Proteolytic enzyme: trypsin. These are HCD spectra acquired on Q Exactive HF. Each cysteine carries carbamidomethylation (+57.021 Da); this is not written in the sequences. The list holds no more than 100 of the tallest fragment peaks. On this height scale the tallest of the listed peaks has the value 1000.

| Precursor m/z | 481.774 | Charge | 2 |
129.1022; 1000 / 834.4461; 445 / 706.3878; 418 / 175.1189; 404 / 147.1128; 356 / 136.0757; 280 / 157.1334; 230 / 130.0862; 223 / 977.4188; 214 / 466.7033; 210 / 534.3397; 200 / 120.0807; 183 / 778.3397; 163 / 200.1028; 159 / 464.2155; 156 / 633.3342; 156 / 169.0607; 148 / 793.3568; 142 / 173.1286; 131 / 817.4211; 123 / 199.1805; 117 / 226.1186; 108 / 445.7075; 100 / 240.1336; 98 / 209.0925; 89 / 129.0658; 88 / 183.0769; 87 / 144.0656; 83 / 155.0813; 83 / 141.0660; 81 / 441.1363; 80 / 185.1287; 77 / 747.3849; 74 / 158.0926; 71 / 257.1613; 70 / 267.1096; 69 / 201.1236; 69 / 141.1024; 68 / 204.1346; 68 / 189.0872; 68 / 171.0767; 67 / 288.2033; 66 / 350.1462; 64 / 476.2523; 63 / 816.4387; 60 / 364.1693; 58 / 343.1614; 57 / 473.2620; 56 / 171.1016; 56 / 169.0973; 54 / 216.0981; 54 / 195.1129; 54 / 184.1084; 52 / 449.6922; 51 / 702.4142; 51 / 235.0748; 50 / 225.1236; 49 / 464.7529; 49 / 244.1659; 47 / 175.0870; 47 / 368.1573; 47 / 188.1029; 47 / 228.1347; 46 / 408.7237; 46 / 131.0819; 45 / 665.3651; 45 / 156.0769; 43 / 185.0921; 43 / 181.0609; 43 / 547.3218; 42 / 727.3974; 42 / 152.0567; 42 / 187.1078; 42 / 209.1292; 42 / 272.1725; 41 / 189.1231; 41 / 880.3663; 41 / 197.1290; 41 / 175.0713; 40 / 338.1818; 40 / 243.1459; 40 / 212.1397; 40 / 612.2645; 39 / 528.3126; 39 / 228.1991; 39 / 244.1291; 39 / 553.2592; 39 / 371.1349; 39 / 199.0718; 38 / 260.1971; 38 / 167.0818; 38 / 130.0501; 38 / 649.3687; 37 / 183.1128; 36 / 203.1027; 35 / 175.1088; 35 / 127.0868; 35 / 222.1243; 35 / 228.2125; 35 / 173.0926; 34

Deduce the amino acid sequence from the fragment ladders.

Precursor at m/z 481.774 and 2+, hence neutral mass 961.533 Da.

y ions, from the C-terminus, starting at water plus a proton (19.018):
y1 175.1189: +156.1011 = R
y 534.3397: +359.2208 = a stretch that the mass alone does not identify
y 649.3687: +115.0290 = D
y 706.3878: +57.0191 = G
y 834.4461: +128.0583 = Q
Between the last y ion and the whole peptide (MH+): 128.09 = K

These singly charged ions give only part of the sequence: KQGD[gap 359.2208]R.

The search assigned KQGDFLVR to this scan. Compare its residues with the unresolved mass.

FLV accounts for the 359.2208 gap (calc. 359.221).
Total: 961.535 Da calculated, 961.533 Da from the precursor.

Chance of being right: 0.98
Peak labels: y1 175.1189 | y4 534.3397 | y5 649.3687 | y6 706.3878 | y7 834.4461 | b2 257.1613 | y1-NH3 158.0926 | y7-H2O 816.4387 | y7-NH3 817.4211 | y7-H2O^2 408.7237 | b2-NH3 240.1336 | prec-NH3^2 473.2620 | imm F 120.0807